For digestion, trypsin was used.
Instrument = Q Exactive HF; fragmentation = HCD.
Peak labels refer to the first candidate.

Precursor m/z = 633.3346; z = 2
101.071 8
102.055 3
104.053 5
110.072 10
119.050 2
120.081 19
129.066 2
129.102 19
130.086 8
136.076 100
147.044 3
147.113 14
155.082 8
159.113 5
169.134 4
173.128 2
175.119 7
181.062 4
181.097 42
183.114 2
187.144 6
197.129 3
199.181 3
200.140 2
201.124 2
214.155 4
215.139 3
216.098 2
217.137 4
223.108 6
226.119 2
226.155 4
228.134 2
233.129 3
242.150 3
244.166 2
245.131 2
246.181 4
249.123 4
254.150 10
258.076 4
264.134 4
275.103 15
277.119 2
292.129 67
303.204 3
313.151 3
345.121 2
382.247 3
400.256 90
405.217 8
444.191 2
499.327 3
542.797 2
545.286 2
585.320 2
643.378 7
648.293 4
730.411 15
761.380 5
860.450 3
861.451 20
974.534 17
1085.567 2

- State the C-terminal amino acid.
  Lysine, i.e. K.

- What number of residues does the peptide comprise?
  Length: 12 residues.

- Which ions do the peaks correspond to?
  147.113: y1+; 246.181: y2+; 303.204: y3+; 400.256: y4+; 499.327: y5+; 643.378: y7+; 730.411: y8+; 861.451: y9+; 974.534: y10+; 292.129: b2+; 405.217: b3+; 129.102: y1-H2O+; 130.086: y1-NH3+; 382.247: y4-H2O+; 1085.567: y11-NH3+; 542.797: y11-H2O++; 275.103: b2-NH3+; 264.134: a2+; 155.082: internal PG; 169.134: internal VP-CO; 197.129: internal VP; 214.155: internal QI-CO; 217.137: internal IM-CO; 242.150: internal QI; 245.131: internal IM; 254.150: internal VPG; 101.071: immonium Q; 104.053: immonium M; 136.076: immonium Y

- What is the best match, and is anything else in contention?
  YQIMSGSVPGVK (99%)

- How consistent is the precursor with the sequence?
  The m/z should be 633.3316 in theory, so the error is +4.8 ppm.

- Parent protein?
  Myosin heavy chain, muscle (Mhc, P05661), residues 286 to 297; the same sequence is also encoded elsewhere (other genes: 2).

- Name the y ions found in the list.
  y1, y2, y3, y4, y5, y7, y8, y9 and y10.

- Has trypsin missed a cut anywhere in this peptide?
  It has none.